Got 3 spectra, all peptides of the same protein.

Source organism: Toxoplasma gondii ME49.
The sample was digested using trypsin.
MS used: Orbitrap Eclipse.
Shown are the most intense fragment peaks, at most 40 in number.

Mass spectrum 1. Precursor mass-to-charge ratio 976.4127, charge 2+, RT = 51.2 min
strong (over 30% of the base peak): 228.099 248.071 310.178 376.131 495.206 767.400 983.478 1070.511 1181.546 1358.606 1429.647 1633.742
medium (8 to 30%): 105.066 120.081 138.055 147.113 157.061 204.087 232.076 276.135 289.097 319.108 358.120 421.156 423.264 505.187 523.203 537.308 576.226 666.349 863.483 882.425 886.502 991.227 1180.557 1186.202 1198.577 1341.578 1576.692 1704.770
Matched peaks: {"y11": 1358.606, "y12": 1429.647, "y9": 1070.511, "b2": 248.071, "y14": 1633.742, "y6": 767.400, "y10-NH3": 1181.546, "b4": 376.131, "y8": 983.478, "y2": 310.178, "a5": 495.206, "y10": 1198.577, "y4": 537.308, "b5": 523.203, "y15": 1704.770, "b4-H2O": 358.120, "int. C[+57.0215]Q": 289.097, "y7": 882.425, "b3": 319.108, "y5": 666.349, "int. AGF": 276.135, "b6-H2O": 576.226, "imm. F": 120.081, "y13": 1576.692, "b5-H2O": 505.187, "y11-NH3": 1341.578, "y1": 147.113, "int. C[+57.0215]A": 232.076, "y3": 423.264, "y10-H2O": 1180.557}
Candidate peptides:
1. SC[+57.0215]AGFAC[+57.0215]QSTDTENLYK - very strong

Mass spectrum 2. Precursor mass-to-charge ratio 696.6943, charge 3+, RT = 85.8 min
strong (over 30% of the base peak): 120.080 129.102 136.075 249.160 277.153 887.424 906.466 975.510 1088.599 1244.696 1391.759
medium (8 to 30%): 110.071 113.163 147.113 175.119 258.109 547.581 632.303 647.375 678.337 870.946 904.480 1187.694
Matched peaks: {"imm. Y": 136.075, "y12": 1244.696, "y10": 1088.599, "a2": 249.160, "y9": 975.510, "y17 2+": 906.466, "y13": 1391.759, "b2": 277.153, "imm. F": 120.080, "y1-H2O": 129.102, "y8": 904.480, "y6": 647.375, "y16 2+": 870.946, "int. QE": 258.109, "y1": 147.113}
Candidate peptides:
1. IYAADYFGVLAQESGVEKK - very strong

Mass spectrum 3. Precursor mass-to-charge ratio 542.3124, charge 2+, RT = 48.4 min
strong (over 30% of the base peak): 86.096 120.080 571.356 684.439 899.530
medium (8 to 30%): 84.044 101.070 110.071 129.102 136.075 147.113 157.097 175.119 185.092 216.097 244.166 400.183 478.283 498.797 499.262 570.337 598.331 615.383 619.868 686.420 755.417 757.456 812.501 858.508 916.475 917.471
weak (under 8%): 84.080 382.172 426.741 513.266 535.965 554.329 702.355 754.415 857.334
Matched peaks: {"y5": 571.356, "y8": 899.530, "imm. L/I": 86.096, "y6": 684.439, "y7": 812.501, "a2": 157.097, "b2": 185.092, "y1": 175.119, "y9 2+": 498.797, "b4": 400.183, "int. SQ": 216.097, "imm. Q": 101.070, "imm. Q-NH3": 84.044, "b4-H2O": 382.172, "b5": 513.266, "y5-NH3": 554.329}
Candidate peptides:
1. SPSQLPISVR - very strong

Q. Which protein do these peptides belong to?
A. Apicomplexan specific, related protein (TGME49_223790, S8G5H2).

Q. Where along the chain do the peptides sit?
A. SCAGFACQSTDTENLYK (180-196), IYAADYFGVLAQESGVEKK (265-283), SPSQLPISVR (773-782).

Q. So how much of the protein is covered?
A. That is 46 of 1003 residues, so 5%.